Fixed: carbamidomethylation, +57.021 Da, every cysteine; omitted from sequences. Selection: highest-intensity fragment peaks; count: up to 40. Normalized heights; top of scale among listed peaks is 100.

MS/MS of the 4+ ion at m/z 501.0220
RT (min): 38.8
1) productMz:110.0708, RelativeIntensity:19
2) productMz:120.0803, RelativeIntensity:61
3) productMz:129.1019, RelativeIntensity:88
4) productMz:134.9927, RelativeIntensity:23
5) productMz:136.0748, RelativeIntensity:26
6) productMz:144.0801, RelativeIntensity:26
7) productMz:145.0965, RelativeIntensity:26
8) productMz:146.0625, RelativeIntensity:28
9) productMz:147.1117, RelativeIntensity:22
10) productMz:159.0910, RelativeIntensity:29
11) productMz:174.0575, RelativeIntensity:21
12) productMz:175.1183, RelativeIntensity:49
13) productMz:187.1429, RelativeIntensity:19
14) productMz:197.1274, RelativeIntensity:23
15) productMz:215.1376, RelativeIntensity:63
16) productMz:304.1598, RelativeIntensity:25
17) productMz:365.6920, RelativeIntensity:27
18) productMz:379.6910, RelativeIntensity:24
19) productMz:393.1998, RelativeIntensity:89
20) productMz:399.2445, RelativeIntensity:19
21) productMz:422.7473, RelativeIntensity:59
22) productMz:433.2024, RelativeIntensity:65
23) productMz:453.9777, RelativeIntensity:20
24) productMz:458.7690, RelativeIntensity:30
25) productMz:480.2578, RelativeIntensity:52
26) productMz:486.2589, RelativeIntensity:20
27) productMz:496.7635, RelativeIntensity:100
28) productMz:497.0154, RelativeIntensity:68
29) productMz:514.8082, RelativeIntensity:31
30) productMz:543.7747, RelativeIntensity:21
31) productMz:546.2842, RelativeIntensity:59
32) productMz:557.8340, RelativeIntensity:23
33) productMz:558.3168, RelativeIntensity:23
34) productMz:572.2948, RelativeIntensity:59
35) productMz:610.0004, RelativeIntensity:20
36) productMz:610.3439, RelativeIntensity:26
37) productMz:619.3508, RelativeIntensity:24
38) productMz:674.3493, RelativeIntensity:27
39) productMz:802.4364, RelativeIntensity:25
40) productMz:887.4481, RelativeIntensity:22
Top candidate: [Acetyl]-MNRKWEAKLKQIEER
Assignment confidence: very strong
Molecular formula: C87H145N27O25S
Explained intensity: 45%
Backbone bonds with an ion: 11 of 14
Protein's organism: Homo sapiens
Observed mass: 2000.059 Da
Fragment ions: 146.06 -> a1+ | 159.09 -> Imm-W | 174.06 -> b1+ | 175.12 -> y1+ | 304.16 -> y2+ | 379.69 -> b5++ | 399.24 -> int(NRK) | 433.20 -> y3+ | 496.76 -> p-NH3++++ | 497.02 -> p-NH3++++ isotope | 543.77 -> b8++ | 546.28 -> y4+ | 557.83 -> y9++ | 572.29 -> b4+ | 610.00 -> y14+++ | 674.35 -> y5+ | 802.44 -> y6+

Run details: Sample: Homo sapiens. The enzyme used for digestion was trypsin. The technique used to fragment the peptides was HCD.